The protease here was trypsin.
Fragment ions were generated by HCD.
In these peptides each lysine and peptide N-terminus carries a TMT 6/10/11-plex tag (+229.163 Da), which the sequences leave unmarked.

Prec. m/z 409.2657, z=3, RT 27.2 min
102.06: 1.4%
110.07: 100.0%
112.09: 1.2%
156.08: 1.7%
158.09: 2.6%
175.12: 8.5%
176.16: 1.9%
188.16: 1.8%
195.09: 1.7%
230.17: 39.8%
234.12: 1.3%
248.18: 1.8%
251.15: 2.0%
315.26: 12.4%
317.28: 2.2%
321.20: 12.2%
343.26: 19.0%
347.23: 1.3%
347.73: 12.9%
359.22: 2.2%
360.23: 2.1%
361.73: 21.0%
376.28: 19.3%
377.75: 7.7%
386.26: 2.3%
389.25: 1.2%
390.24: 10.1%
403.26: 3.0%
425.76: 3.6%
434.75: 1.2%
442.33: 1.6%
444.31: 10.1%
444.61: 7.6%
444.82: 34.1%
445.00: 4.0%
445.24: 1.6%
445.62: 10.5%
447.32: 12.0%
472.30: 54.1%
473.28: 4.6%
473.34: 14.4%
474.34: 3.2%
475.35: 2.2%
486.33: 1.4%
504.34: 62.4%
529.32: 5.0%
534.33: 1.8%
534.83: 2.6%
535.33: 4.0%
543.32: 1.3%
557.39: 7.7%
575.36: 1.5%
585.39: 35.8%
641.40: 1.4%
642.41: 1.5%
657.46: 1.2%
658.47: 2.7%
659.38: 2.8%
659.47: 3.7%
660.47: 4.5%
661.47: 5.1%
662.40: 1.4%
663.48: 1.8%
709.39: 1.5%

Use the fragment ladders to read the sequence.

Precursor: m/z 409.2657; charge: 3+; neutral mass: 1224.775 Da.

y fragments, read from the C-terminus, starting with one water and one proton (19.018):
y1 376.28: +357.26 = K(+229.16)
y2 447.32: +71.04 = A
y3 504.34: +57.02 = G
y4 641.40: +137.06 = H
Going from the last y ion to the whole peptide (MH+): 584.38 = a gap (residues unknown)

Series: b; read from: N-terminus; start: a proton (1.007):
b1 343.26: +342.25 = L/I with the terminal +229.16
b2 472.30: +129.04 = E
b3 585.39: +113.09 = L/I

The spectrum matches LELHGAK, whose calculated mass is 1224.760 Da. The steps do not tell L from I, so the letters chosen there are not shown by the ladders.

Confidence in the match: 99%
Peak annotations: 102.06 is immonium E, 110.07 is immonium H, 195.09 is internal-HG, 230.17 is cleaved tag, 251.15 is internal-LH, 315.26 is a1, 321.20 is y4²⁺, 343.26 is b1, 361.73 is b4²⁺, 376.28 is y1, 377.75 is y5²⁺, 390.24 is b5²⁺, 403.26 is precursor-H2O³⁺, 425.76 is b6²⁺, 444.31 is a2, 447.32 is y2, 472.30 is b2, 486.33 is y3-H2O, 504.34 is y3, 557.39 is a3, 585.39 is b3, 641.40 is y4